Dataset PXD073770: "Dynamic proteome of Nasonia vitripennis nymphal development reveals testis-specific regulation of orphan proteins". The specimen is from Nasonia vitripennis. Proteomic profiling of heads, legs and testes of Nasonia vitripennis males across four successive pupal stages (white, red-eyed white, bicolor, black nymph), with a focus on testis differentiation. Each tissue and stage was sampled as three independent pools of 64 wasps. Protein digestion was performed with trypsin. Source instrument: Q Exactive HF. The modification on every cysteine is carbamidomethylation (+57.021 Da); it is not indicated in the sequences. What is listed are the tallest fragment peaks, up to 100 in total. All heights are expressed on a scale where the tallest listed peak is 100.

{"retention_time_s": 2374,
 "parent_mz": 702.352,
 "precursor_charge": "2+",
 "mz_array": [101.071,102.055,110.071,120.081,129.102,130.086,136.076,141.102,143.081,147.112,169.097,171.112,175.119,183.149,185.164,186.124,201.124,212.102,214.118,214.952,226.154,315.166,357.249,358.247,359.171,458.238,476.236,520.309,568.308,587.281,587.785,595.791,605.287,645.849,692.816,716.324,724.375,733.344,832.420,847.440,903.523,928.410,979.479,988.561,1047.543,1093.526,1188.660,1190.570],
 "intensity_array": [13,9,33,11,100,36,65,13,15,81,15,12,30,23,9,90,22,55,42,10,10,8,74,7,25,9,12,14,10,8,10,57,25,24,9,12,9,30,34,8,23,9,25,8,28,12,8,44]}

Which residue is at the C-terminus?
K, that is, lysine.

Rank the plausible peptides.
NVPNFVQSEGNAK 98%

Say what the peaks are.
Q immonium = 101.071, E immonium = 102.055, F immonium = 120.081, y1-H2O = 129.102, y1-NH3 = 130.086, y1 = 147.112, a2 = 186.124, y2-NH3 = 201.124, int. PN = 212.102, b2 = 214.118, y3-NH3 = 315.166, int. PNF = 359.171, int. VPNF = 458.238, y6-H2O = 587.281, y11^2 = 595.791, y6 = 605.287, y7-NH3 = 716.324, y7 = 733.344, y8 = 832.420, y9 = 979.479, y10 = 1093.526, y11 = 1190.570
Likely interfering peptide: ISDGKGNVLYPIK (2+), giving y3 = 357.249, y4 = 520.309, y8 = 903.523, b10 = 1047.543